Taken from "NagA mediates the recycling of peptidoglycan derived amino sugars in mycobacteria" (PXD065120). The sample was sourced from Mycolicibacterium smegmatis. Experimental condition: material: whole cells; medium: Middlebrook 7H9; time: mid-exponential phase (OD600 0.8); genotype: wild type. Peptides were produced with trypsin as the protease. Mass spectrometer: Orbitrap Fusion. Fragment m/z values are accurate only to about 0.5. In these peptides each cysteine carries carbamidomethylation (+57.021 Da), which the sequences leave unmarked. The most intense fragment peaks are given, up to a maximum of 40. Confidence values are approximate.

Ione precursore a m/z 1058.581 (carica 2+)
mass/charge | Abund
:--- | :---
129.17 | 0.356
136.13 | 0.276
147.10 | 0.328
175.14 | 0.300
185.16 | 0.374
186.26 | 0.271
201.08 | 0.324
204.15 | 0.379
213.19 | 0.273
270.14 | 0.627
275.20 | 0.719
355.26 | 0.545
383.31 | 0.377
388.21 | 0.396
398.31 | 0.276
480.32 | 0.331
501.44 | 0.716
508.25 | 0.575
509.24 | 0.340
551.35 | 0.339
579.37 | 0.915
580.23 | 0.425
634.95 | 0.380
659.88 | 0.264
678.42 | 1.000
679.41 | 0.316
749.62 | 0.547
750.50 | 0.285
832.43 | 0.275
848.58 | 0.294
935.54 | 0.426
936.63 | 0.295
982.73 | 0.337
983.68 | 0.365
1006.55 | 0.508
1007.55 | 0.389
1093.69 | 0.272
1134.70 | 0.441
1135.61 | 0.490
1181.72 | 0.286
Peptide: AAIDHAVAWAQPGDIVLIAGK
Confidence in the match: 0.99
Chemical formula: C97H154N26O27
Share of listed intensity explained: 59%
Backbone bonds with an ion: 11 of 20
Protein match: UDP-N-acetylmuramoyl-L-alanyl-D-glutamate--2,6-diaminopimelate ligase (murE, A0R021)
Species: Mycolicibacterium smegmatis
Order taken from the database: A1-H5, A8-W9, P12-V16
Interpreted peaks:
y1-H2O	129.17
y1	147.10
y2	204.15
y3	275.20
y4	388.21
a5	480.32
y5	501.44
b5	508.25
a6	551.35
b6	579.37
b6 isotope	580.23
b7	678.42
b7 isotope	679.41
b9	935.54
b9 isotope	936.63
y10	982.73
b10	1006.55
b10 isotope	1007.55
y11-NH3	1093.69
b11	1134.70
y12	1181.72